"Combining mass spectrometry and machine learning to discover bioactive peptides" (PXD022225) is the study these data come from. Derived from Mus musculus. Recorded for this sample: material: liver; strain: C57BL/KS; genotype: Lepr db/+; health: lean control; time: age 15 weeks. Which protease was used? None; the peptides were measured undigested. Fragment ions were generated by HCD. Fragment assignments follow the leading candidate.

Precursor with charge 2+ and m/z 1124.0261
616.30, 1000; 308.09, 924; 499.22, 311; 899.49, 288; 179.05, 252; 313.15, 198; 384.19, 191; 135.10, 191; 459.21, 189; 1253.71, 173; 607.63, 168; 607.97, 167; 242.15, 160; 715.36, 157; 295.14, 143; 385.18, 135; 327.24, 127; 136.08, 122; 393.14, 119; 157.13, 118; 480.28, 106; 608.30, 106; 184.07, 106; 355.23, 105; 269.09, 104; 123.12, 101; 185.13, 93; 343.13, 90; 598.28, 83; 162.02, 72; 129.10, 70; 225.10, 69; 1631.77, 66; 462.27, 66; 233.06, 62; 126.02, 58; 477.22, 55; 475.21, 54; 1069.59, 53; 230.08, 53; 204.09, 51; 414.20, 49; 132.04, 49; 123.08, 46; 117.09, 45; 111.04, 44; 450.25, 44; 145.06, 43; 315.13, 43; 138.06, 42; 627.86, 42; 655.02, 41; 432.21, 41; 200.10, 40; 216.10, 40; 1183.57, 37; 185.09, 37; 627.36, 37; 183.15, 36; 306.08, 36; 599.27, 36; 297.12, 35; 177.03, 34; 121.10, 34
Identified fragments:
  432.21 y4
  616.30 y6
  715.36 y7
  230.08 b2
  393.14 b3
  1183.57 b10
  1631.77 b14
  414.20 y4-H2O
  598.28 y6-H2O
  599.27 y6-NH3
  295.14 int. PSQ-H2O
  313.15 int. PSQ
  315.13 int. QAD
  384.19 int. PSQA
  499.22 int. PSQAD
  136.08 imm. Y
Match: NDYLADKSYIEGYVPSQADV (highly likely, 90%)
Modified residues: none; Chemical formula: C100H147N23O36; Backbone bonds with an ion: 6 of 19; Species: Mus musculus; Observed mass: 2246.038 Da; Order not fixed by the main ion series: N1-D2, L4-I10, E11-Y13, P15-S16, Q17-V20